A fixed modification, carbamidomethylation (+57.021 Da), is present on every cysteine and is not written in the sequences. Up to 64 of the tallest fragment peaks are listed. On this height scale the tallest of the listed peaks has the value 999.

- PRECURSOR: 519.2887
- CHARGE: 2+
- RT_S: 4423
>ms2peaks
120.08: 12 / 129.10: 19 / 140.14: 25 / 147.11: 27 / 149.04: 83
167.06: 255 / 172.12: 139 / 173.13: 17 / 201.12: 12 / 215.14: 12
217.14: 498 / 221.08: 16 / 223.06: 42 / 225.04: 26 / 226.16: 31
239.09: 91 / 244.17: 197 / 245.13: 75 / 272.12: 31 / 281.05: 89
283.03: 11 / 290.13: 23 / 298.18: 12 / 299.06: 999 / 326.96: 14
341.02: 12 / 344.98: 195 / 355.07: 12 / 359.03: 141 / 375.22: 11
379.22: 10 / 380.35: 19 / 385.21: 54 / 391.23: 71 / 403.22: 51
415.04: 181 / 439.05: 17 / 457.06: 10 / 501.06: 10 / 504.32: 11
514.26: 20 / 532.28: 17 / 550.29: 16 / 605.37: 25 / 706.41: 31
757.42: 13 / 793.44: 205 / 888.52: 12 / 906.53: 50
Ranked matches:
1. MLSTTLFPK, probability 0.99
Modified residues: none
Chemical formula: C48H80N10O13S
Monoisotopic mass: 1036.5627 Da
Share of listed intensity explained: 35%
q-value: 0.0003
Protein: Cytochrome b-c1 complex subunit 2, mitochondrial (A0A0F7SJD9)
Protein's organism: Phaffia rhodozyma
Observed mass: 1036.563 Da
Residues the ladder does not order: none
Peaks accounted for:
147.11,y1
244.17,y2
391.23,y3
504.32,y4
605.37,y5
706.41,y6
793.44,y7
906.53,y8
245.13,b2
129.10,y1-H2O
226.16,y2-H2O
888.52,y8-H2O
217.14,a2
272.12,STT-H2O internal
290.13,STT internal
403.22,LSTT internal
120.08,immonium F

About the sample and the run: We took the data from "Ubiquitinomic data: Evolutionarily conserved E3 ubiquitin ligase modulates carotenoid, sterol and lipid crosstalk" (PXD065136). Sampled organism(s): Phaffia rhodozyma. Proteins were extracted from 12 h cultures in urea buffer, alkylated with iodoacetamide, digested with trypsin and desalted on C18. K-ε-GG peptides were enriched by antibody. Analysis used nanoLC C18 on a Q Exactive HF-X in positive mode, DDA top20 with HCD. Sample details: strain: CBS 6938; material: cells; time: 12 h culture; extract: K-ε-GG ubiquitin remnant peptide enrichment. Proteins were proteolysed with trypsin. MS/MS on Q Exactive HF-X, fragmentation by HCD.